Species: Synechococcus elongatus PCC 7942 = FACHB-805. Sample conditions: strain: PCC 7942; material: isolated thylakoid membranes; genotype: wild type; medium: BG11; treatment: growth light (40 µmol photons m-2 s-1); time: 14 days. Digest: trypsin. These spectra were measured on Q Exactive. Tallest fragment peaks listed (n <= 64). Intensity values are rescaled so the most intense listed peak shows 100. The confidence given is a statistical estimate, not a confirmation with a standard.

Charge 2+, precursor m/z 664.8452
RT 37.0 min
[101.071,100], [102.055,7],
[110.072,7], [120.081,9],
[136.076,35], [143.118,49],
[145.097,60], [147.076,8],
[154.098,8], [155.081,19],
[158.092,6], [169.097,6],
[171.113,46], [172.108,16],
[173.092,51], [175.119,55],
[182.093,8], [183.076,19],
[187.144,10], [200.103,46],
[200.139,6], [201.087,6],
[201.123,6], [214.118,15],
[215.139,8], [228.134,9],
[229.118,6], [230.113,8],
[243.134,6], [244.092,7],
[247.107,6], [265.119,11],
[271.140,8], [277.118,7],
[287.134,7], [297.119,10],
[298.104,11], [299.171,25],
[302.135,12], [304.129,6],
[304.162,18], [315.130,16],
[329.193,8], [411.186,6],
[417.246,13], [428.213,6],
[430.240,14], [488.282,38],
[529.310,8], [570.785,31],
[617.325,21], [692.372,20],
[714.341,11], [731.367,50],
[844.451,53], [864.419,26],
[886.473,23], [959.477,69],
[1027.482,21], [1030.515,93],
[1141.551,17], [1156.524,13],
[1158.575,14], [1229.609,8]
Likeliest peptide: VAQADLNEAIER
Conf.: very strong
Alternatives: none
Chemical formula: C55H93N17O21; Share of listed intensity explained: 71%; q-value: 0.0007; Precursor neutral mass: 1327.676 Da; Specificity: one end was not made by the enzyme
Annotated peaks: 175.12 y1; 304.16 y2; 417.25 y3; 488.28 y4; 617.33 y5; 731.37 y6; 844.45 y7; 959.48 y8; 1030.52 y9; 1158.58 y10; 1229.61 y11; 171.11 b2; 299.17 b3; 158.09 y1-NH3; 287.13 y2-NH3; 714.34 y6-NH3; 1141.55 y10-NH3; 570.79 y10-H2O(2+); 143.12 a2; 172.11 internal AQ-CO; 173.09 internal EA-CO; 183.08 internal EA-H2O; 200.10 internal AQ; 200.14 internal LN-CO; 201.09 internal EA; 201.12 internal DL-CO; 215.14 internal IE-CO; 228.13 internal LN; 229.12 internal DL; 243.13 internal IE; 244.09 internal NE; 271.14 internal AQA; 315.13 internal QAD; 428.21 internal QADL; 101.07 Q immonium; 102.06 E immonium